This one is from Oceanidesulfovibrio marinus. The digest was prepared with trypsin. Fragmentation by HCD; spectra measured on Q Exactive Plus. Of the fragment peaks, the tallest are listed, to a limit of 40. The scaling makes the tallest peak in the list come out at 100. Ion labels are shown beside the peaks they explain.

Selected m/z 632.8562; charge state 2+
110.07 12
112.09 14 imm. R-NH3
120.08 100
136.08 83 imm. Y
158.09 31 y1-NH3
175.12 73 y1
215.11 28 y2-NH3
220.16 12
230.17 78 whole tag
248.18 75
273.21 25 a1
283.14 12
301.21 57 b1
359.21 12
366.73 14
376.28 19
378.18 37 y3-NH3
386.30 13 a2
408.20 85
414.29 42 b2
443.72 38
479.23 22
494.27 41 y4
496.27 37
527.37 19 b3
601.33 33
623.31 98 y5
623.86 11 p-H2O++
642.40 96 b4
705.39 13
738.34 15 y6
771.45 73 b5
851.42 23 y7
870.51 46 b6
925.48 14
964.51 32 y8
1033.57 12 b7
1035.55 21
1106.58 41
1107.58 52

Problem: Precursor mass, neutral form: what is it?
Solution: The expression (m/z − 1.00728) × 2 evaluates to 1263.698 Da.

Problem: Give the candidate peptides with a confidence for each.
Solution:
1) [TMT6plex]-AILDEVYGR: 90%